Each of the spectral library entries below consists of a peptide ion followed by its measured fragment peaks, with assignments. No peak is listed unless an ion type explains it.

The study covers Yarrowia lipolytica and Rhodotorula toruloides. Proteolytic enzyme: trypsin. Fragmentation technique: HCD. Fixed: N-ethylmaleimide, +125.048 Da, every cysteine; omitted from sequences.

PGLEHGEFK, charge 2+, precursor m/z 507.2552
110.07	70 Imm-H
120.08	80 Imm-F
127.09	69 a2
129.10	287 y1-H2O
130.09	158 y1-NH3
147.11	361 y1
155.08	460 b2
195.09	158 int. HG
268.16	215 b3
276.17	65 y2-H2O
294.18	673 y2
324.13	76 int. EHG
360.67	125 b7++
397.21	248 b4
430.22	127 y7++
434.20	85 b8++
458.73	474 y8++
480.24	275 y4
498.25	581 p-H2O++
534.26	210 b5
591.28	80 b6
617.30	521 y5
692.34	83 a7
702.32	84 b7-H2O
720.33	750 b7
728.33	95 y6-H2O
746.34	376 y6
839.40	88 a8
859.43	333 y7
867.40	400 b8
898.44	94 y8-H2O
916.45	999 y8
Reliability: confident

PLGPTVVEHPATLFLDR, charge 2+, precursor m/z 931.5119
175.12	162 y1
183.15	143 a2
211.14	56 b2
448.26	82 b5-H2O
466.26	55 b5
537.34	114 a6
547.32	145 b6-H2O
550.30	79 y4
565.33	161 b6
664.40	119 b7
793.45	156 b8
797.93	312 y14++
817.44	70 y15-H2O++
826.44	999 y15++
835.47	71 y7
882.98	219 y16++
922.51	309 p-H2O++
922.99	93 p-NH3++
1069.58	571 y9
1198.62	482 y10
1297.69	661 y11
1396.76	128 y12
1497.81	72 y13
1651.87	160 y15
1687.91	111 b16
Reliability: confident

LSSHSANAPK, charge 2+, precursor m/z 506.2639
110.07	190 Imm-H
129.10	121 y1-H2O
147.11	135 y1
173.13	146 a2
201.12	137 b2
225.10	174 int. SH
226.16	159 y2-H2O
244.17	872 y2
270.15	93 b3-H2O
315.20	221 y3
353.69	106 y7-H2O++
362.69	733 y7++
397.20	339 y8-H2O++
406.21	815 y8++
425.21	81 b4
440.72	160 y9-H2O++
449.72	999 y9++
497.26	532 p-H2O++
497.75	102 p-NH3++
500.28	164 y5
587.32	650 y6
697.33	126 b7
724.37	269 y7
750.35	101 b8-H2O
768.36	476 b8
811.41	398 y8
898.44	228 y9
Reliability: confident